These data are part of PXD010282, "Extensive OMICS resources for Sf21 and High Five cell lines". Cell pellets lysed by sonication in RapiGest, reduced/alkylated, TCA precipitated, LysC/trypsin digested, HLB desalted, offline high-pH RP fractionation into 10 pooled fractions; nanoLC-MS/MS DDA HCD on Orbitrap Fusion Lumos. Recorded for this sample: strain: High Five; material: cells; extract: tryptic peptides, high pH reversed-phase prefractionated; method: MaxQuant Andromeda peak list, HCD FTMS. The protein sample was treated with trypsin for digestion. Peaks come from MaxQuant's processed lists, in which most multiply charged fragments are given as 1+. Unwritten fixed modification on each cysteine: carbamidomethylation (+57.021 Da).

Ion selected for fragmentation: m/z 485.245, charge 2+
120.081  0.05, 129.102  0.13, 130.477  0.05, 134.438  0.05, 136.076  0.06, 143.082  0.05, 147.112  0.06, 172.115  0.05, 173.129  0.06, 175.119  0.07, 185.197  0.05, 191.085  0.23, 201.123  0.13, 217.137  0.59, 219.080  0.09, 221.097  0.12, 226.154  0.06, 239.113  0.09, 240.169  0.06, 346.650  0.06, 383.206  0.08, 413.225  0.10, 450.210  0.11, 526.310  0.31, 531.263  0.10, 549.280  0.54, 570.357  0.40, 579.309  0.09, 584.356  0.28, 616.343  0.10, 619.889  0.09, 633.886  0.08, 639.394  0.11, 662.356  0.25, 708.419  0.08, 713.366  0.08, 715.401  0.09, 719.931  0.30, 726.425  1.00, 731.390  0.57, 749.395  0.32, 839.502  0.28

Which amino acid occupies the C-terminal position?
Alanine [A].

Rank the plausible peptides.
1) HTGPGVLSMA	98%

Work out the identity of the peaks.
[(221.097, "y2"), (731.390, "y8"), (239.113, "b2"), (450.210, "b5"), (549.280, "b6"), (662.356, "b7"), (749.395, "b8"), (713.366, "y8-H2O"), (531.263, "b6-H2O")]

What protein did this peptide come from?
Peptidyl-prolyl cis-trans isomerase (LOC118268330, A0A2H1V328, Spodoptera frugiperda), residues 92 to 101 (shared; other genes: 1).

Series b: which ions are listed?
b2, b5, b6, b7 and b8.

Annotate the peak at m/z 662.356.
Peak at m/z 662.356, assigned b7: the first 7 residues (HTGPGVL), charge 1+.